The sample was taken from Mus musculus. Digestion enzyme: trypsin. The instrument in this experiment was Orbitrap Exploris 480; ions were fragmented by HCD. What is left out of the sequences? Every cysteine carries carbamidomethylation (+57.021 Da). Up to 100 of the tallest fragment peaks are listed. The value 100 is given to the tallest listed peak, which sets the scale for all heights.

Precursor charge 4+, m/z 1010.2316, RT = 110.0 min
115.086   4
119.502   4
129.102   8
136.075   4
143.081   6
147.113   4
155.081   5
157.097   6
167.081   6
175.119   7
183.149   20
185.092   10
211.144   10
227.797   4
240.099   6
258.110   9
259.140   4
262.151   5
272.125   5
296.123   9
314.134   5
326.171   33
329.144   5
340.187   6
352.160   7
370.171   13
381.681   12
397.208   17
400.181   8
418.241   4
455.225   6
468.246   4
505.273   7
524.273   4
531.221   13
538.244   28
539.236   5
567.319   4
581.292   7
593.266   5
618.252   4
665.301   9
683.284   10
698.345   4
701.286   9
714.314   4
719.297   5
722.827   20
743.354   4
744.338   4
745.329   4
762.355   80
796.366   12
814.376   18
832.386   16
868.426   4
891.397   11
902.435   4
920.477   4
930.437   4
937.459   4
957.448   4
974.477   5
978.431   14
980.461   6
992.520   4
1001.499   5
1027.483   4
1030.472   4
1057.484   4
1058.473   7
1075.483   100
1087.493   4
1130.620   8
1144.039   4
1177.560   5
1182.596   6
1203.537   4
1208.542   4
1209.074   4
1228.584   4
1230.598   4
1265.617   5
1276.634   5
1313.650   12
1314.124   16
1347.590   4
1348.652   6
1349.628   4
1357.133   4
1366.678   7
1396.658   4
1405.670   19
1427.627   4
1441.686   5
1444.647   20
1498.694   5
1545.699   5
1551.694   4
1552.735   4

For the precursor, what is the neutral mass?
4036.897 Da, found by subtracting 1.00728 from the m/z and multiplying the difference by 4.

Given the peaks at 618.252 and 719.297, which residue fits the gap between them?
The gap comes to 101.045. The residue that fits is threonine (T), residue mass 101.048.

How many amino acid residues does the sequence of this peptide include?
38 amino acid residues.

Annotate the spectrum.
175.119  y1+
262.151  y2+
418.241  y4+
505.273  y5+
665.301  y6+
762.355  y7+
381.681  y7++
891.397  y8+
978.431  y9+
1075.483  y10+
538.244  y10++
1203.537  y11+
1347.590  y13+
1444.647  y14+
722.827  y14++
1545.699  y15+
1030.472  y19++
1144.039  y21++
1208.542  y22++
1357.133  y25++
1405.670  y26++
1498.694  y28++
143.081  b2+
272.125  b3+
400.181  b4+
531.221  b5+
618.252  b6+
719.297  b7+
832.386  b8+
1228.584  b12+
1182.596  b22++
744.338  y7-H2O+
745.329  y7-NH3+
1057.484  y10-H2O+
593.266  y11-H2O++
1427.627  y14-NH3+
714.314  y14-NH3++
957.448  y18-NH3++
1396.658  y26-H2O++
701.286  b7-H2O+
814.376  b8-H2O+
115.086  a2+
129.102  int GV-CO
155.081  int PG
157.097  int GV
167.081  int PS-H2O
183.149  int LP-CO
185.092  int PS
211.144  int LP
240.099  int EQ-H2O
258.110  int EQ
296.123  int PSE-H2O
314.134  int PSE
326.171  int PID
329.144  int AEQ
340.187  int PLE
370.171  int PGSQ
397.208  int PIDA
524.273  int PSPLE
581.292  int PIDAPS

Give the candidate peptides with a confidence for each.
AAEQMSTLPIDAPSPLENLEQKETPGSQPSEPCSGVSR
Conf.: 99%

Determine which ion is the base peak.
m/z 1075.483 is labelled y10+, which refers to the last 10 residues (PSEPCSGVSR), charge 1+.

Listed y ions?
y1, y2, y4, y5, y6, y7, y8, y9, y10, y11, y13, y14, y15, y19, y21, y22, y25, y26 and y28.

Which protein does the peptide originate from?
Microtubule-associated protein 4 (Map4, P27546), residues 604 to 641.